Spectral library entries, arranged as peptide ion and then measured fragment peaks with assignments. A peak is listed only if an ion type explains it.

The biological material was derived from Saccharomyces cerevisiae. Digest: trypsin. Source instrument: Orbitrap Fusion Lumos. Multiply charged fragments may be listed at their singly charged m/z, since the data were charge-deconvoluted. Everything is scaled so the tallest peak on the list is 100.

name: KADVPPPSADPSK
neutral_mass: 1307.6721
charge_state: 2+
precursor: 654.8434
mz_array: [200.139, 234.145, 297.156, 313.187, 315.167, 331.198, 386.241, 396.225, 414.235, 446.223, 468.210, 511.289, 565.263, 701.347, 798.402, 877.446, 895.454, 978.492, 994.524, 1162.580, 1180.582]
intensity_array: [3, 6, 4, 3, 6, 27, 13, 5, 22, 3, 5, 3, 36, 6, 21, 5, 100, 25, 6, 3, 7]
assignment: ["b2+", "y2+", "b3-H2O+", "y3-H2O+", "b3+", "y3+", "a4+", "b4-H2O+", "b4+", "y4+", "PPSAD internal", "b5+", "PPPSAD internal", "y7+", "y8+", "y9-H2O+", "y9+", "b10+", "y10+", "b12+", "y12+"]
Chance of being right: 99%

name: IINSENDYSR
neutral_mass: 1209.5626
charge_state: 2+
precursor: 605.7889
mz_array: [199.181, 202.083, 227.176, 228.133, 262.151, 341.218, 425.215, 540.240, 654.284, 783.328, 870.359, 966.389, 967.375, 984.402, 1080.462, 1097.485]
intensity_array: [34, 1, 11, 2, 2, 2, 9, 2, 9, 6, 26, 5, 14, 100, 3, 9]
assignment: ["a2+", "NS internal", "b2+", "IN internal", "y2+", "b3+", "y3+", "y4+", "y5+", "y6+", "y7+", "y8-H2O+", "y8-NH3+", "y8+", "y9-NH3+", "y9+"]
Chance of being right: 99%

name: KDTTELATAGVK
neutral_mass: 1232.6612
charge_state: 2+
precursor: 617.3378
mz_array: [216.135, 226.119, 227.103, 244.130, 303.203, 422.207, 475.287, 546.325, 575.270, 608.828, 659.407, 788.453, 889.503, 988.497, 990.548, 1087.575, 1105.577]
intensity_array: [29, 36, 13, 29, 17, 46, 19, 19, 14, 23, 31, 34, 39, 22, 79, 20, 100]
assignment: ["a2+", "b2-H2O+", "b2-NH3+", "b2+", "y3+", "b8-NH3++", "y5+", "y6+", "b5+", "prec-NH3++", "y7+", "y8+", "y9+", "b10+", "y10+", "b11+", "y11+"]
Chance of being right: 99%

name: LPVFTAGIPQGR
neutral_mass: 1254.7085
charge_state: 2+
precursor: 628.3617
mz_array: [183.149, 197.129, 211.145, 219.150, 226.119, 232.141, 247.145, 249.124, 292.203, 310.213, 344.198, 429.287, 440.226, 445.246, 457.253, 457.282, 464.753, 516.283, 530.337, 540.320, 558.330, 562.815, 570.338, 573.304, 658.393, 668.379, 686.388, 698.396, 781.436, 799.444, 928.500, 929.490, 946.512, 1027.564, 1045.580, 1142.633, 1255.714]
intensity_array: [14, 16, 28, 2, 2, 2, 2, 1, 2, 13, 13, 6, 6, 4, 33, 3, 2, 3, 1, 2, 2, 5, 3, 3, 2, 2, 6, 37, 2, 67, 4, 1, 100, 1, 50, 22, 26]
assignment: ["a2+", "PV internal", "b2+", "VF-CO internal", "PQ internal", "y2+", "VF internal", "FT internal", "b3-H2O+", "b3+", "PVF internal", "a4+", "y4-NH3+", "PVFT internal", "y4+", "b4+", "y9-H2O++", "PVFTA internal", "a5+", "b5-H2O+", "b5+", "y11-H2O++", "y5+", "PVFTAG internal", "a7+", "b7-H2O+", "b7+", "y7+", "y8-H2O+", "y8+", "y9-H2O+", "y9-NH3+", "y9+", "y10-H2O+", "y10+", "y11+", "prec+"]
Chance of being right: 99%